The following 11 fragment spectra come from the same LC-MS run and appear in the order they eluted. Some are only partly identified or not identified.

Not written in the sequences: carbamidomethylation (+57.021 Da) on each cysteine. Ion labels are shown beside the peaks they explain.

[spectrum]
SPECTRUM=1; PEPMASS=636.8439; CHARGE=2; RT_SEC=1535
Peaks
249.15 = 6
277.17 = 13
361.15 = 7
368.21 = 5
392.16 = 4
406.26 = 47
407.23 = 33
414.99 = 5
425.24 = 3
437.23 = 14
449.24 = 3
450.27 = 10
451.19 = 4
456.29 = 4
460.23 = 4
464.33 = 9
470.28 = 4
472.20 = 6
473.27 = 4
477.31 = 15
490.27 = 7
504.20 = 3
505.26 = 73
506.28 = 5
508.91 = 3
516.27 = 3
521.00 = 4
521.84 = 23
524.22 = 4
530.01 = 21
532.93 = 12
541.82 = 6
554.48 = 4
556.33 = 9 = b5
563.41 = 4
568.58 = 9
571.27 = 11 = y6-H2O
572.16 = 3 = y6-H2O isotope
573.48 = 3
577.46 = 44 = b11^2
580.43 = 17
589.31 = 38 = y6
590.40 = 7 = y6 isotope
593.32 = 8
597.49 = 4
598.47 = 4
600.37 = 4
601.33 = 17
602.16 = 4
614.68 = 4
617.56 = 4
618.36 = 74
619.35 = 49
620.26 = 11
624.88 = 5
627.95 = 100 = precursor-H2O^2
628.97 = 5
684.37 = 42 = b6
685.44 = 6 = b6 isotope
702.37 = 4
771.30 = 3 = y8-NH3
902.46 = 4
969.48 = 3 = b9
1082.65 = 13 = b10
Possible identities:
1. KLNEAQPSTIAT	fairly confident, 85%
Monoisotopic mass: 1271.6721 Da
Precursor mass error: +0.9 ppm
Measured neutral mass: 1271.673 Da
Specificity: one end was not made by the enzyme

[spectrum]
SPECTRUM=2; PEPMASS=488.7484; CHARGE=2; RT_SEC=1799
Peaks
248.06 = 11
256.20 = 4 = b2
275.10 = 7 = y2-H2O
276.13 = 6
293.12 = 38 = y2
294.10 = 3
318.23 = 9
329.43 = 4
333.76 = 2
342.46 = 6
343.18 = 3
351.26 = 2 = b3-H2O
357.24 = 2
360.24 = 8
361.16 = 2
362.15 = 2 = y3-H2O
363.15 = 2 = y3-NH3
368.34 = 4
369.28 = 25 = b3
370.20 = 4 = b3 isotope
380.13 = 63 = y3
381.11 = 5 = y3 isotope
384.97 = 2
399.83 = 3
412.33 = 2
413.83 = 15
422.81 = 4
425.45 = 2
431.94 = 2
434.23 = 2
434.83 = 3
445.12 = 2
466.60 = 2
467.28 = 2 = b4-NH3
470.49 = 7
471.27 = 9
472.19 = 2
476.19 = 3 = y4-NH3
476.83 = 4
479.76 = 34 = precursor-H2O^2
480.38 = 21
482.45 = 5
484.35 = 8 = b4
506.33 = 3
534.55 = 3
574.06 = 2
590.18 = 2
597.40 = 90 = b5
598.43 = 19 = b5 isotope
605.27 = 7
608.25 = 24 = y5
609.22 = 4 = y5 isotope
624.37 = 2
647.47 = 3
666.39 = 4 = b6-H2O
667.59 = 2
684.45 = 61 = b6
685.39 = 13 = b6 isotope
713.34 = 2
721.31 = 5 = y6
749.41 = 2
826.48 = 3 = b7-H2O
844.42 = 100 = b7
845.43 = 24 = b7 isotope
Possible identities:
1. RVLDLSCN	confident, 99%
Monoisotopic mass: 975.4808 Da
Precursor mass error: +1.5 ppm
Measured neutral mass: 975.482 Da
Specificity: one end was not made by the enzyme

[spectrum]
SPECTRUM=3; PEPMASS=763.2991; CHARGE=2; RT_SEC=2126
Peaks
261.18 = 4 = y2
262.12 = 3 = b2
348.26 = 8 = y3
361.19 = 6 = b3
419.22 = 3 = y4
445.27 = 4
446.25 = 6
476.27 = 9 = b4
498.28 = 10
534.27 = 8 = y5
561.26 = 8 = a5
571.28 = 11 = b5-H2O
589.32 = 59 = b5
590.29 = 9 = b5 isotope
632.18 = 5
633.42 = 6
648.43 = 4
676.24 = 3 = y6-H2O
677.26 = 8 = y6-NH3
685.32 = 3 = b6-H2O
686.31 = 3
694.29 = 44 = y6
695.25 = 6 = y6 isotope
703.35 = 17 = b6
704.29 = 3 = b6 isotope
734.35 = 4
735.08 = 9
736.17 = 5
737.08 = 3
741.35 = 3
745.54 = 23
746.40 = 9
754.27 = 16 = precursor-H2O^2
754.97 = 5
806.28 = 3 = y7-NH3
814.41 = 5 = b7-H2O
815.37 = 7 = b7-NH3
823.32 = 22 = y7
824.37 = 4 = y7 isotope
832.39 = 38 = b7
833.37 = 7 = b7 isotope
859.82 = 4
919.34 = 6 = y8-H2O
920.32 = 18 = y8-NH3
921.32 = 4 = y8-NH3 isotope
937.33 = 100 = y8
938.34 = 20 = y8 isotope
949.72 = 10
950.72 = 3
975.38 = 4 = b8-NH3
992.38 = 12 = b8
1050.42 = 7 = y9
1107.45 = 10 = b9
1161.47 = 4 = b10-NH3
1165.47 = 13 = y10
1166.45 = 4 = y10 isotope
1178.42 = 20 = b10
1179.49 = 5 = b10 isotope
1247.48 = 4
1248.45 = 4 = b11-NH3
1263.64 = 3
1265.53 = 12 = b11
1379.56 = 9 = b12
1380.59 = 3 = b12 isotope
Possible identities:
1. TCVDINECDASNQ	confident, 99%
Monoisotopic mass: 1524.5821 Da
Precursor mass error: +1.0 ppm
Measured neutral mass: 1524.584 Da
Specificity: one end was not made by the enzyme

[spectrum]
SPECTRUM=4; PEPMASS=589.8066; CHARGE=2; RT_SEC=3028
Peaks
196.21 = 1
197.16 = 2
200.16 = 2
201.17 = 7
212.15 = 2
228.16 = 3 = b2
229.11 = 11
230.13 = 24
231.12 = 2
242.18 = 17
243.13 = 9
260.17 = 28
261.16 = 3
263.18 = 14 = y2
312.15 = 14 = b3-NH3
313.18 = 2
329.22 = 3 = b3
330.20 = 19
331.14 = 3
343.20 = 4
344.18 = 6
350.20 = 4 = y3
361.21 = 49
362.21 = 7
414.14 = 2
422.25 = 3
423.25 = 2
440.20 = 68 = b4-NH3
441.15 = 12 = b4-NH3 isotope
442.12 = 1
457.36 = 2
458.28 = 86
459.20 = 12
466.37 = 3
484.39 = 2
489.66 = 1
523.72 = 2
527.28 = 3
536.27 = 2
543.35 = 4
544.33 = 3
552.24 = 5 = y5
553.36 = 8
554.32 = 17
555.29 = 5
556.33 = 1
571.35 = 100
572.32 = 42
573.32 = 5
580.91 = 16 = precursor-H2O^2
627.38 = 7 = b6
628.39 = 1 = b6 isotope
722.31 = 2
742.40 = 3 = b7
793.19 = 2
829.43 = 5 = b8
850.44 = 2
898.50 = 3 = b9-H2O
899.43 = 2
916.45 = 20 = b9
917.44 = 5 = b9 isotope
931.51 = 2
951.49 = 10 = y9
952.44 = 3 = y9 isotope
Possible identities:
1. NLTKVADSSPF	confident, 99%
Monoisotopic mass: 1177.5979 Da
Precursor mass error: +0.6 ppm
Measured neutral mass: 1177.599 Da
Specificity: one end was not made by the enzyme

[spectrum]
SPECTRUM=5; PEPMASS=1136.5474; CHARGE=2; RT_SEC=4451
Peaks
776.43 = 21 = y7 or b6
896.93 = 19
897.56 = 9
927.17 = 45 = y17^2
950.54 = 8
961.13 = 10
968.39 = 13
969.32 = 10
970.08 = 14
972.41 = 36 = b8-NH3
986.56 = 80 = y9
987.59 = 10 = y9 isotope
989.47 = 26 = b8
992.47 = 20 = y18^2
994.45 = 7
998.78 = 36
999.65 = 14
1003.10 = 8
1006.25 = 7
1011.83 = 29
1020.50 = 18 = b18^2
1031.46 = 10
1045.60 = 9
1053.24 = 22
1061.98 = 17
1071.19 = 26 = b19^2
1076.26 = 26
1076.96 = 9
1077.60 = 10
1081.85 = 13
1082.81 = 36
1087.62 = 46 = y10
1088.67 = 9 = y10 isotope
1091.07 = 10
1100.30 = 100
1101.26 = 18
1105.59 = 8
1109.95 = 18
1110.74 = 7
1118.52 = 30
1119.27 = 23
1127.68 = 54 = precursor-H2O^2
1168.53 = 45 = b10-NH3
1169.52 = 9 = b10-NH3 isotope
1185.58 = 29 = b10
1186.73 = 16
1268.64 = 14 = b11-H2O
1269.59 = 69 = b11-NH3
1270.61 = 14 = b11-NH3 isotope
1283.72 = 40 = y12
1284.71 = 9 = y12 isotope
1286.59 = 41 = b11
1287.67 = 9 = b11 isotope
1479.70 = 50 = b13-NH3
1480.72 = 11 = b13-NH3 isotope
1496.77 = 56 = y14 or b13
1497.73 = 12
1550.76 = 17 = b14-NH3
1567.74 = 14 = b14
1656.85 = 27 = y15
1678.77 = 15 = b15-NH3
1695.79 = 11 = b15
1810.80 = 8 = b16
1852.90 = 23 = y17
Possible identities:
1. QCMPVCGRPVTPIAQN(deam)QTTL	fairly confident, 90%
2. QCMPVCGRPVTPIAQNQ(deam)TTL	doubtful, 5%
Too few site-determining ions to place the modification firmly.
Monoisotopic mass: 2271.0810 Da
Precursor mass error: -0.3 ppm
Measured neutral mass: 2271.080 Da

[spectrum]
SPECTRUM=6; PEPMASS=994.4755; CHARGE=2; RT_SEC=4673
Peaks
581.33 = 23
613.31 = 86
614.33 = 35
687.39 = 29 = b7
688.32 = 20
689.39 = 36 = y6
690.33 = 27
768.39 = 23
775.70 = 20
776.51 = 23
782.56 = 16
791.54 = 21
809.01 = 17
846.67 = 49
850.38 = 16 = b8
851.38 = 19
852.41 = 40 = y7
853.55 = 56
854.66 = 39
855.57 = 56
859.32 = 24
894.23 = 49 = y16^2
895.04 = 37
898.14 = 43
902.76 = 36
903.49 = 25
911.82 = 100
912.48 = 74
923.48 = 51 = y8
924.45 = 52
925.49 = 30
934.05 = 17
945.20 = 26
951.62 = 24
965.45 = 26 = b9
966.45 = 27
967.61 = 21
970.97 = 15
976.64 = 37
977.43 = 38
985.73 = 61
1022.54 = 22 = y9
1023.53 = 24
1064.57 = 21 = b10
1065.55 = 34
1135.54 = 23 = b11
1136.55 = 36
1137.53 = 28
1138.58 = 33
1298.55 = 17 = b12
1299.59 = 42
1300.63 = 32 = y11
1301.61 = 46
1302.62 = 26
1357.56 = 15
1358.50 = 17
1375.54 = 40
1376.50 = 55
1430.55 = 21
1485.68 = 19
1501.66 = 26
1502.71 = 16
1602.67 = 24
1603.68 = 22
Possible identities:
1. VTGKTAEYDVAYGESHLF with an M+1 precursor	confident, 99%
Monoisotopic mass: 1985.9371 Da
Measured neutral mass: 1986.936 Da (M+1 peak)

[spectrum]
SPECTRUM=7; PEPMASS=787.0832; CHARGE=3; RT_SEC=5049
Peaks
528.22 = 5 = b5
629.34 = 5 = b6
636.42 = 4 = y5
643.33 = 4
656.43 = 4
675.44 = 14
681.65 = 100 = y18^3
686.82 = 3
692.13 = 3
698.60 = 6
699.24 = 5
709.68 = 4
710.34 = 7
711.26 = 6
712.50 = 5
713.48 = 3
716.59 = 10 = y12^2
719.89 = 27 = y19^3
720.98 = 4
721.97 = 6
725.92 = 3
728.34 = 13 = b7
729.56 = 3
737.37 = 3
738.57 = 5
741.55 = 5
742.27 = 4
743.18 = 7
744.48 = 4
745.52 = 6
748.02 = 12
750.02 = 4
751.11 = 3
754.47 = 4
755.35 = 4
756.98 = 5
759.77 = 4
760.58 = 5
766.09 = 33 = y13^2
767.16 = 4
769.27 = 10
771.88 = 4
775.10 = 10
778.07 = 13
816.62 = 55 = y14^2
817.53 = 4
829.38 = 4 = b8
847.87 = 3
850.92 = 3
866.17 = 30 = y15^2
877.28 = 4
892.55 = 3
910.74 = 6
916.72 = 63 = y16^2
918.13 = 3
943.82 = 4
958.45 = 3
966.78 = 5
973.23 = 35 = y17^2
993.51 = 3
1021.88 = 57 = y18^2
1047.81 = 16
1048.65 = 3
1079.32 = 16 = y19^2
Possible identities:
1. DSDPITVTVPVEVSRKNPKFM	fairly confident, 90%
Monoisotopic mass: 2358.2253 Da
Precursor mass error: +1.0 ppm
Measured neutral mass: 2358.228 Da
Specificity: one end was not made by the enzyme

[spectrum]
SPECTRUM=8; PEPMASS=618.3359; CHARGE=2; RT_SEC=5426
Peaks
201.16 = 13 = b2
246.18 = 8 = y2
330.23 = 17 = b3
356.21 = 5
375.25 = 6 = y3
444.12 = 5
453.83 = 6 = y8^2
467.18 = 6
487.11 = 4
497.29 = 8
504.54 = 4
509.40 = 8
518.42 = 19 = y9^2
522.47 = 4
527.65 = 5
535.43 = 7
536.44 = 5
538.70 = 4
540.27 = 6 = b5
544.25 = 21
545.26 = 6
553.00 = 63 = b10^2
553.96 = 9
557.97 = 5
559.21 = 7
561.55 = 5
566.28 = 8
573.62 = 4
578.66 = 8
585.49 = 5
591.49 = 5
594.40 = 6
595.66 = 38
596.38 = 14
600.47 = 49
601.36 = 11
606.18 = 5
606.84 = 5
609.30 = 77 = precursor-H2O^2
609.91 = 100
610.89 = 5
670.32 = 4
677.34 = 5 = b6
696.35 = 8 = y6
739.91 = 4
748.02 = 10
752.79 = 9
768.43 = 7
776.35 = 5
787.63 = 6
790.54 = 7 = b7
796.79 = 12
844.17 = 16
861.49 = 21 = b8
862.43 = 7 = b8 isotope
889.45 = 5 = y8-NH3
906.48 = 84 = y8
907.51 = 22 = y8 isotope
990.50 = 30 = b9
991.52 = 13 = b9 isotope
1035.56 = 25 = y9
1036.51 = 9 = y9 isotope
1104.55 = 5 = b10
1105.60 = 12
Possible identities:
1. SLEPIHLAENL	confident, 99%
Monoisotopic mass: 1234.6558 Da
Precursor mass error: +1.2 ppm
Measured neutral mass: 1234.657 Da
Specificity: one end was not made by the enzyme

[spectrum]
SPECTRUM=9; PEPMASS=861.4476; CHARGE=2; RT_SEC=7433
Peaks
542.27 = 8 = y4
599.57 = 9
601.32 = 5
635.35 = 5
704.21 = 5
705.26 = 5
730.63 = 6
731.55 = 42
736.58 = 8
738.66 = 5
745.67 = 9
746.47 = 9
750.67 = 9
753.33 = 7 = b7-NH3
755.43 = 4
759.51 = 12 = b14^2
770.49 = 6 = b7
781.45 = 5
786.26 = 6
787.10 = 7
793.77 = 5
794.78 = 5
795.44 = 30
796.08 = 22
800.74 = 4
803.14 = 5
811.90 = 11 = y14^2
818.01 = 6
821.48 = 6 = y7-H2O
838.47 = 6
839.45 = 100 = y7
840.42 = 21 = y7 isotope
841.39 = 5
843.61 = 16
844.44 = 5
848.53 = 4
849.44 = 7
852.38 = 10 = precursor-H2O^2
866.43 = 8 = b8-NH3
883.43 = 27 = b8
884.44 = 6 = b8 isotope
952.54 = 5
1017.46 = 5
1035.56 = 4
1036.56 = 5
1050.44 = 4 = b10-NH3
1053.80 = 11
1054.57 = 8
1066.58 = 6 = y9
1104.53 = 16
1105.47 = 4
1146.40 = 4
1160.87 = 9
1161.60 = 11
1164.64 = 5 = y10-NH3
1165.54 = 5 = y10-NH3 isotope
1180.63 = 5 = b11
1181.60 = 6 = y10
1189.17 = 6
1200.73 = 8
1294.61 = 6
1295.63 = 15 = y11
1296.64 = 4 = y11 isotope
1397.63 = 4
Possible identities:
1. VLDVNDNIPSIHVTW	confident, 99%
Monoisotopic mass: 1720.8784 Da
Precursor mass error: +1.3 ppm
Measured neutral mass: 1720.881 Da
Specificity: one end was not made by the enzyme

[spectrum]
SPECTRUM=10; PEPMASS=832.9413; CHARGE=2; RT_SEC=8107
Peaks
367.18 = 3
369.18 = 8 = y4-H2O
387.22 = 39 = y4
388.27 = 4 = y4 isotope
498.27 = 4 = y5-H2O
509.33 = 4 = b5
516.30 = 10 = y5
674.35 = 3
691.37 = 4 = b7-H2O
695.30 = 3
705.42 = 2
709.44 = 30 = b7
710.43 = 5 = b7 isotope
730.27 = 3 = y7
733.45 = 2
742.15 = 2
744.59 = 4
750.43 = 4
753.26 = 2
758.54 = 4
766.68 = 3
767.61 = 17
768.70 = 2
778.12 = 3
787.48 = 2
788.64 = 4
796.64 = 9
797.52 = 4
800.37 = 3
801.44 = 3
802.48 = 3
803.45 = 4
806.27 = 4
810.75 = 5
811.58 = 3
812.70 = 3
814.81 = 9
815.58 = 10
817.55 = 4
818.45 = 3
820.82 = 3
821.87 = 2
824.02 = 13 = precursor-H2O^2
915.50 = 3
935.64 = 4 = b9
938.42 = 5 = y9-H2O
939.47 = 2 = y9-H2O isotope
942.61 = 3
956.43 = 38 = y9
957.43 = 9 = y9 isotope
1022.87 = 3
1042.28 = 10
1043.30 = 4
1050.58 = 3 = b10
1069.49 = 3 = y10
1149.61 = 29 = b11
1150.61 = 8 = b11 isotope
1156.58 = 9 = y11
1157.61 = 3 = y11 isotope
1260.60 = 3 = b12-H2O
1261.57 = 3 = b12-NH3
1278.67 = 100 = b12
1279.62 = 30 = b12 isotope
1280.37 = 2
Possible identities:
1. QIGPISLPEDVEPGTL	confident, 99%
Monoisotopic mass: 1663.8669 Da
Precursor mass error: +0.7 ppm
Measured neutral mass: 1663.868 Da
Specificity: one end was not made by the enzyme

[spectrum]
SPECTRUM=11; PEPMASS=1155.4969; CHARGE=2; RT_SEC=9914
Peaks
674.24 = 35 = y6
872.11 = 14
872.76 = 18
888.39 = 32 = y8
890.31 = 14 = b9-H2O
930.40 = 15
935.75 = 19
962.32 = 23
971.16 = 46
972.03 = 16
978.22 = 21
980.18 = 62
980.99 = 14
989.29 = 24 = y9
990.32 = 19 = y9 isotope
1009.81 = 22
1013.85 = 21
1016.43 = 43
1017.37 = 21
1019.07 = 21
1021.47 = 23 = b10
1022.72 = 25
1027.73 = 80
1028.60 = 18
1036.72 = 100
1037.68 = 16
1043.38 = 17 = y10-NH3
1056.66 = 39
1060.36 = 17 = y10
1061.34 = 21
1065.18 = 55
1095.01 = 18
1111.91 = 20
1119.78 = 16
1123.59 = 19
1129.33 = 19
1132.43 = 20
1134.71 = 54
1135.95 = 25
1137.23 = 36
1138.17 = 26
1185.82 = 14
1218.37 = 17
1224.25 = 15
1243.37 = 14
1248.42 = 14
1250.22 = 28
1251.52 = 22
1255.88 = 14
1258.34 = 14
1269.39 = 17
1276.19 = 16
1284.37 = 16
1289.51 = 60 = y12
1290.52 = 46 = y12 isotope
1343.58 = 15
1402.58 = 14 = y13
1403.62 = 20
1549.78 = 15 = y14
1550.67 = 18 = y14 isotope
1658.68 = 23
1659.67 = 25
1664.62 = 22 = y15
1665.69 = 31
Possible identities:
1. ASAVDAMDFINDATDVNDALGY with a sodium ion in place of a proton (+21.982 Da) (unlocalised)	tentative, 40%
Measured neutral mass: 2308.979 Da

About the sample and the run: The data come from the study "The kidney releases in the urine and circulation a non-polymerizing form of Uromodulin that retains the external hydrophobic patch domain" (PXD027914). Sample organism: Homo sapiens. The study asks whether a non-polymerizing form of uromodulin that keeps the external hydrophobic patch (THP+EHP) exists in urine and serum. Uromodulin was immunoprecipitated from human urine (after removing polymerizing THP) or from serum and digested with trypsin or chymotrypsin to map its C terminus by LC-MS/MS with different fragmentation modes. Digestion was done with chymotrypsin. The peptide ions were fragmented by CID. Expect fragment mass errors of up to 0.5 m/z.